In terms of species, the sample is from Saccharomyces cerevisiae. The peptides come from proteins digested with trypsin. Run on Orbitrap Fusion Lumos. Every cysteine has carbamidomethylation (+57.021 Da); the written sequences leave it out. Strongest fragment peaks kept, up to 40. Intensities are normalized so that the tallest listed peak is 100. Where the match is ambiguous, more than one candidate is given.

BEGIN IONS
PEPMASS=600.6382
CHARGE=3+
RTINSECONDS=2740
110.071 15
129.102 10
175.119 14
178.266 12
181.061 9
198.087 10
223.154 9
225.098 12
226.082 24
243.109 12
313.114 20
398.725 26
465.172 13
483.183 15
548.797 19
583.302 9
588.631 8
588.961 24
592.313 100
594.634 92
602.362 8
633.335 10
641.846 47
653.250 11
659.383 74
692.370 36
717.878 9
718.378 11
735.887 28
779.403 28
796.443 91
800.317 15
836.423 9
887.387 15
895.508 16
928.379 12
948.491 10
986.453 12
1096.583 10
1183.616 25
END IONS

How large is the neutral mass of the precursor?
The neutral mass is 1798.893 Da, from (m/z − 1.00728) × 3.

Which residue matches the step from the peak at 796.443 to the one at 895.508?
Taking the difference yields 99.065, in agreement with valine (V), residue mass 99.068.

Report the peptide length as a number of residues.
It has 17 residues.

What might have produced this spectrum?
1. QNSSTVSSNVHGNTIVR [99%]

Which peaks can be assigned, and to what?
- 110.071: Imm-H
- 175.119: y1
- 225.098: b2-H2O
- 226.082: b2-NH3
- 243.109: b2
- 313.114: b3-NH3
- 398.725: y7²⁺
- 548.797: y10²⁺
- 583.302: y11-H2O²⁺
- 592.313: y11²⁺
- 594.634: prec-H2O³⁺
- 602.362: y5
- 633.335: y12-NH3²⁺
- 641.846: y12²⁺
- 659.383: y6
- 692.370: y13²⁺
- 735.887: y14²⁺
- 779.403: y15²⁺
- 796.443: y7
- 836.423: y16²⁺
- 887.387: b9-H2O
- 895.508: y8
- 986.453: b10-H2O
- 1096.583: y10
- 1183.616: y11

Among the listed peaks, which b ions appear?
b2.

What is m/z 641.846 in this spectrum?
m/z 641.846 corresponds to y12²⁺, i.e. the last 12 residues (VSSNVHGNTIVR), charge 2+.